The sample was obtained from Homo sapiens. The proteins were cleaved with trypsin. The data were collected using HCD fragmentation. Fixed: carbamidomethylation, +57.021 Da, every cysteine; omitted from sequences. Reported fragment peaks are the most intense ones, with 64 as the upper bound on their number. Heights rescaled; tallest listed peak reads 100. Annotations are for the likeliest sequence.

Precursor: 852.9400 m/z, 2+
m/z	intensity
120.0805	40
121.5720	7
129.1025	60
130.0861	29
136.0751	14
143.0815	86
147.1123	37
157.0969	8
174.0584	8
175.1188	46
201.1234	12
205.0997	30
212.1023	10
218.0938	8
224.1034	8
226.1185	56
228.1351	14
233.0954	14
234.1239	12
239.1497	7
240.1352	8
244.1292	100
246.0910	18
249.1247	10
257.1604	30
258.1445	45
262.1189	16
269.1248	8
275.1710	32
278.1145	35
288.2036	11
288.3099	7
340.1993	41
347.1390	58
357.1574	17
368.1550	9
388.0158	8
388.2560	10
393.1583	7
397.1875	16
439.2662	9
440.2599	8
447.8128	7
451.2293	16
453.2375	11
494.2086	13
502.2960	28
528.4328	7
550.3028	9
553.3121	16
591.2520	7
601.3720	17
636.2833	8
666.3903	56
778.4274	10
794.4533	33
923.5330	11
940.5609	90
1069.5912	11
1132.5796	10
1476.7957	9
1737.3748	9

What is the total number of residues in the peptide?
Length: 14 residues.

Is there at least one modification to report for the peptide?
Yes: carbamylation on the N-terminus.

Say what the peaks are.
147.1123	y1+
275.1710	y2+
388.2560	y3+
502.2960	y4+
601.3720	y5+
940.5609	y8+
1069.5912	y9+
143.0815	b1+
244.1292	b2+
636.2833	b5+
129.1025	y1-H2O+
130.0861	y1-NH3+
257.1604	y2-H2O+
258.1445	y2-NH3+
923.5330	y8-NH3+
226.1185	b2-H2O+
357.1574	b3-H2O+
205.0997	internal TM-CO
212.1023	internal PN
218.0938	internal MN-CO
228.1351	internal NI
233.0954	internal TM
234.1239	internal NF-CO
246.0910	internal MN
262.1189	internal NF
340.1993	internal PNK
347.1390	internal TMN
393.1583	internal MNF
439.2662	internal PNKV
494.2086	internal TMNF
553.3121	internal PNKVN
666.3903	internal PNKVNI
120.0805	F immonium

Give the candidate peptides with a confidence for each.
(+43.01)-VTMNFEPNKVNIQK, firm

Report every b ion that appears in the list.
b1, b2 and b5.

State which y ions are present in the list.
y1, y2, y3, y4, y5, y8 and y9.

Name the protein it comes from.
Integrin alpha-1 (ITGA1, P56199), residues 672 to 685.